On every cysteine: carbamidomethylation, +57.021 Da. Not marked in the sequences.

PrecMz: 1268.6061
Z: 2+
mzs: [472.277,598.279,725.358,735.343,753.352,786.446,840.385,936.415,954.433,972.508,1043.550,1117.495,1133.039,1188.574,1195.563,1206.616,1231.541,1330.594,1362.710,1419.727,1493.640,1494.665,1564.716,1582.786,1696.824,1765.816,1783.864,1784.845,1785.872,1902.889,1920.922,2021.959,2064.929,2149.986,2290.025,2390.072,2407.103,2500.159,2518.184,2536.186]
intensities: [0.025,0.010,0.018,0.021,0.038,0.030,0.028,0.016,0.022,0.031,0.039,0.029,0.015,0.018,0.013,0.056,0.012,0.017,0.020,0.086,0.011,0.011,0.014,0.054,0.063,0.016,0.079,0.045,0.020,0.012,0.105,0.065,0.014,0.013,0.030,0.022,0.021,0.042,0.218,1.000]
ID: SAINETHSNYGGVYAGEASRPEVK
Match probability: 99%
Elemental formula: C108H166N32O39
Mass error: -0.5 ppm
Explained intensity: 41%
Cleavages seen: 15 of 23
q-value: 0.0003
Precursor neutral mass: 2535.198 Da
Stretches of unproven order: S1-I3, N4-E5, G16-E17, A18-R20, P21-V23
Interpreted peaks:
472.277 y4
786.446 y7
972.508 y9
1043.550 y10
1206.616 y11
1362.710 y13
1419.727 y14
1582.786 y15
1696.824 y16
1783.864 y17
1920.922 y18
2021.959 y19
1133.039 y21^2
753.352 b7
840.385 b8
954.433 b9
1117.495 b10
1231.541 b12
1330.594 b13
1493.640 b14
1564.716 b15
2064.929 b20
2390.072 b23
1195.563 b23^2
1765.816 y17-H2O
1902.889 y18-H2O
598.279 b6-H2O
735.343 b7-H2O
936.415 b9-H2O
725.358 a7

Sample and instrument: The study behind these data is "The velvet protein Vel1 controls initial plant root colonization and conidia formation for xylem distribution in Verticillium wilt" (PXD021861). Organism: Verticillium dahliae JR2. Sample conditions: strain: JR2; material: mycelium; medium: potato dextrose medium; time: 72 h growth; extract: GFP-Trap affinity pull-down. Protease: trypsin. Measurements were performed with Q Exactive HF as the instrument. Fragment peaks have been charge-reduced to 1+ wherever their charge could be determined.